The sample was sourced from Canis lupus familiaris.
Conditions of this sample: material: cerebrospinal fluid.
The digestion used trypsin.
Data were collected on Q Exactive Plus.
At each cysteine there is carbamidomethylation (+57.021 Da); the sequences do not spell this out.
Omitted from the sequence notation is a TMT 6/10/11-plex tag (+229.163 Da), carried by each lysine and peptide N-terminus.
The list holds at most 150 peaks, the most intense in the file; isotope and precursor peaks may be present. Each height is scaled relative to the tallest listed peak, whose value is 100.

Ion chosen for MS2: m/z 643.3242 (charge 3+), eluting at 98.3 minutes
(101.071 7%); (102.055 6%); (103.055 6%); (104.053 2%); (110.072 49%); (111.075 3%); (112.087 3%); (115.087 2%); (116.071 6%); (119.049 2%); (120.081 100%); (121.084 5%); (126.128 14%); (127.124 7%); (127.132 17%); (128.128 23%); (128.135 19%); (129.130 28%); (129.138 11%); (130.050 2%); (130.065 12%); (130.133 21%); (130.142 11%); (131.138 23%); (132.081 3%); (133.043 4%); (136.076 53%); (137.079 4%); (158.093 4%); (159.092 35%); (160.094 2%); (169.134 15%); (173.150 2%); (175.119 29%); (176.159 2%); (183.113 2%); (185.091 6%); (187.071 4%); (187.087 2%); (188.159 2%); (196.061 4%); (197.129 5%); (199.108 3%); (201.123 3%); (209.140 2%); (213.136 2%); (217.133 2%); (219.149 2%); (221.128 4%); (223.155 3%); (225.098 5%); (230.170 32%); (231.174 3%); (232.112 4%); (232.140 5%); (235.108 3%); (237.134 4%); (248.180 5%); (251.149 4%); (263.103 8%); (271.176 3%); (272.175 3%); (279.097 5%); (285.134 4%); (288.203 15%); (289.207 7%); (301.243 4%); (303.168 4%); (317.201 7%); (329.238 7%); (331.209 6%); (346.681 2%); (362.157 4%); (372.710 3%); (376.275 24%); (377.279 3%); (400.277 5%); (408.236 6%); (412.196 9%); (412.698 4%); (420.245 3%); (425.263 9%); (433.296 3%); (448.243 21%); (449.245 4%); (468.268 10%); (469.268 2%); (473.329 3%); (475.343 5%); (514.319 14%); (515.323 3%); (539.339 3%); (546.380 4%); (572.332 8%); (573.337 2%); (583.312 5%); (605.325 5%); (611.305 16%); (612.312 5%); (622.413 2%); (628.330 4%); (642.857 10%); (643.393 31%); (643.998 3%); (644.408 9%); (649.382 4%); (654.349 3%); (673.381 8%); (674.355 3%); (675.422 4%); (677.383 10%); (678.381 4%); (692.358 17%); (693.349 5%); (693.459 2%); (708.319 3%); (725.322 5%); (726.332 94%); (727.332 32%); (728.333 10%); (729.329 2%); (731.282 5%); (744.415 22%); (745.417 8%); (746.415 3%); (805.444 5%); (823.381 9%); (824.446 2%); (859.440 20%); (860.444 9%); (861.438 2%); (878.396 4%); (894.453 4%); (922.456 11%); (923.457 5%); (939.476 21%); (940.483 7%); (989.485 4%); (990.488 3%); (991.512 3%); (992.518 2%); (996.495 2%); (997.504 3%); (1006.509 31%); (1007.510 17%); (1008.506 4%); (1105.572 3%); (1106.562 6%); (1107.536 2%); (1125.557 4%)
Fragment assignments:
y1+ 175.119
y2+ 288.203
y3+ 425.263
y3++ 213.136
y4+ 572.332
y5+ 673.381
y6+ 744.415
y6++ 372.710
y7+ 859.440
y8+ 1006.509
y9+ 1105.572
b1+ 317.201
b2+ 448.243
b3+ 611.305
b4+ 726.332
b5+ 823.381
b6+ 922.456
y1-NH3+ 158.093
y2-NH3+ 271.176
y3-NH3+ 408.236
y8-NH3+ 989.485
b4-H2O+ 708.319
a2+ 420.245
a3+ 583.312
a6+ 894.453
internal PV-CO 169.134
internal DA 187.071
internal PV 197.129
internal HL-CO 223.155
internal FD-CO 235.108
internal HL 251.149
internal FD 263.103
internal YD 279.097
internal FH 285.134
immonium M 104.053
immonium H 110.072
immonium R-NH3 112.087
immonium F 120.081
immonium Y 136.076
tag ion 230.170
reporter ion 126.128
reporter ion 127.124
reporter ion 127.132
reporter ion 128.128
reporter ion 128.135
reporter ion 129.130
reporter ion 129.138
reporter ion 130.133
reporter ion 130.142
reporter ion 131.138
immonium H iso1 111.075
immonium F iso1 121.084
immonium Y iso1 137.079
tag ion iso1 231.174
y2+ iso1 289.207
b2+ iso1 449.245
y4+ iso1 573.337
b3+ iso1 612.312
b4+ iso1 727.332
b4+ iso2 728.333
y6+ iso1 745.417
y6+ iso2 746.415
y7+ iso1 860.444
b6+ iso1 923.457
y8-NH3+ iso1 990.488
y8+ iso1 1007.510
y8+ iso2 1008.506
Interpretation: SMYDPVFDATFHLR (99%)
Modifications: only the fixed ones; Chemical formula: C86[13C]4H131N20[15N]O24S; Precursor error: +0.3 ppm; Intensity explained: 67%; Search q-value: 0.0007; Protein match: Autotaxin (ENPP2, A0A8C0YTW1); Residues: 327-340; Measured neutral mass: 1926.951 Da